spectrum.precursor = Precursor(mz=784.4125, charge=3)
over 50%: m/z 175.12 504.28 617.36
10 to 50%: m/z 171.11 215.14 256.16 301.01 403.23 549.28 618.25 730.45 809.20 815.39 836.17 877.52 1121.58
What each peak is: 175.12: y1 +R, 403.23: y3 +LD, 504.28: y4 +T, 617.36: y5 +L, 730.45: y6 +L, 877.52: y7 +F, 1121.58: y9 +ED, 215.14: int LT
First choice: TTVSGILTTGEGLEDFLLTLDR
ID confidence: 90%
Modifications: none
Precursor mass error: -4.7 ppm
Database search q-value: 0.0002
Residues the ladder does not order: T1-L13, E14-D15, L20-D21

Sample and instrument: The sample was sourced from Nitrospira moscoviensis. Sample details: run type: fraction series; strain: M-1; genome: NZ_CP011801.1; material: cells; medium: NOB mineral salts medium with nitrite; setting: membrane bioreactor, steady state; extract: soluble protein fraction, high pH reversed-phase fractionated; fraction: high pH fraction 6. Digested with trypsin. Instrument for these spectra: Q Exactive.